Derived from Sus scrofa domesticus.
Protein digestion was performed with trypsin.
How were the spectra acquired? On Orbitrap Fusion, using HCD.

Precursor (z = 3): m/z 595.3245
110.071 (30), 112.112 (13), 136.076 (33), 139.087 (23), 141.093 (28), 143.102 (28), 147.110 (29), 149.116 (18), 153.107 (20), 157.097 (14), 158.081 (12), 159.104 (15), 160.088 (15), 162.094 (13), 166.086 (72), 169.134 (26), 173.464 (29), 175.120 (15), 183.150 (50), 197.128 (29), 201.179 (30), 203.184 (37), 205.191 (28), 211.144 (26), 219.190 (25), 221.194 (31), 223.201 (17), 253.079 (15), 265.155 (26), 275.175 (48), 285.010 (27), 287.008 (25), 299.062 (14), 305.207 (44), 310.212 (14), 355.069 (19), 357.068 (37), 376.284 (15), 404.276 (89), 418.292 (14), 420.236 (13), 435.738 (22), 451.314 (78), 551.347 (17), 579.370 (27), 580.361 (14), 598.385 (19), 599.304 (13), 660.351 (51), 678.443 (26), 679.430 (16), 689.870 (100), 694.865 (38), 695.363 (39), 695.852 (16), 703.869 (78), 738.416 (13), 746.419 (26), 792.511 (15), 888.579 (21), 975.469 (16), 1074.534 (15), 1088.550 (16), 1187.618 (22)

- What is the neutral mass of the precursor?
  1782.952 Da, the result of (m/z minus 1.00728) times 3.

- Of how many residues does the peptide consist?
  Number of residues: 13.

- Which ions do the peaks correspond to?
  166.086 y1 +F
265.155 y2 +V
404.276 b1 +[+304.2054]-V
551.347 b2 +F
660.351 b9^2
703.869 b10^2 +S
694.865 b10-18^2
695.363 b10-17^2
376.284 a1

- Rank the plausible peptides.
  [+304.2054]-VFEGNRPTNSIVF (0.99)

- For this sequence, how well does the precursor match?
  The theoretical value, m/z 595.3263, yields a relative error of -3.1 ppm.

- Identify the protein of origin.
  Glucose-6-phosphate isomerase (GPI, P08059), residues 467 to 479 (shared; other genes: 1).

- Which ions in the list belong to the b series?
  b1, b2, b9 and b10.

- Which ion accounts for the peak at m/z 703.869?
  At m/z 703.869 the ion is b10^2, which denotes the first 10 residues (VFEGNRPTNS), charge 2+.